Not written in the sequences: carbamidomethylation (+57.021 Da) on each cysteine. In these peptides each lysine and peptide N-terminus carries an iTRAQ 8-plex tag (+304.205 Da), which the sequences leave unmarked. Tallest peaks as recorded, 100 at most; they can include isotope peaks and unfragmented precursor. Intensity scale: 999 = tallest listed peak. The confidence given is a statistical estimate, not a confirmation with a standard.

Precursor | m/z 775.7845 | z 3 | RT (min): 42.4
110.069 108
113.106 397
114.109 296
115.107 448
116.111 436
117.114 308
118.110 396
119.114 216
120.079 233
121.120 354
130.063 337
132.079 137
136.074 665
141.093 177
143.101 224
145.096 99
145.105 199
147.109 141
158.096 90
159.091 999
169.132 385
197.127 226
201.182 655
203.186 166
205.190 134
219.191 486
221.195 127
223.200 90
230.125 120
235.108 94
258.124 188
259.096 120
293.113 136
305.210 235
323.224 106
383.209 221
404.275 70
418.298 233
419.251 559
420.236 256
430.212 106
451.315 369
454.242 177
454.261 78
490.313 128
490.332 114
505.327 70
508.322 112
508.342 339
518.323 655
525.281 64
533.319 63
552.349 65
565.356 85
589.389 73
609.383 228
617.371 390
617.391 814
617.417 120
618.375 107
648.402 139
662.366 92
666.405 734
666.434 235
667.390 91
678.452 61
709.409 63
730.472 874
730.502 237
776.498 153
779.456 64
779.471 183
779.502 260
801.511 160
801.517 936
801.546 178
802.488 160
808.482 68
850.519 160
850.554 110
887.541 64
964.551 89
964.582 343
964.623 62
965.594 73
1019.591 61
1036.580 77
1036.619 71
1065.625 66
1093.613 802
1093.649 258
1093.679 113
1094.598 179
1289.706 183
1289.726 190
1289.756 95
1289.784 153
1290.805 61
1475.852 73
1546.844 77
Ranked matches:
- NVVLAYEPVWAIGTGK - confident, 99%
Chemical formula: C95[13C]14H173N25[15N]2O28 | Calculated monoisotopic mass: 2324.3354 Da | Explained intensity: 58% | Neutral mass: 2324.332 Da | Peptide ends: one end was not made by the enzyme
Assignments: tag reporter 113.106; tag reporter 114.109; tag reporter 115.107; tag reporter 116.111; tag reporter 117.114; tag reporter 118.110; tag reporter 119.114; tag reporter 121.120; imm. Y 136.074; imm. W 159.091; internal PV-CO 169.132; internal PV 197.127; internal WA-CO 230.125; internal AY 235.108; internal WA 258.124; internal YE 293.113; whole tag 305.210; internal PVW 383.209; b1 419.251; y1 451.315; internal PVWA 454.242; a2 490.332; y2 508.342; b2 518.323; a3 589.389; y3 609.383; b3 617.391; y4-H2O 648.402; y4 666.405; b4 730.472; y5 779.502; b5 801.511; y6 850.519; b6 964.582; y7-NH3 1019.591; y7 1036.619; a7 1065.625; b7 1093.613; b9 1289.726; b11 1546.844

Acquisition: The sample material stems from Arachis hypogaea. Recorded for this sample: run type: fraction series; material: shell; extract: high-pH reversed-phase peptide fraction; itraq channels: mixed treatment conditions. Protein cleavage by trypsin. Source instrument: TripleTOF 5600.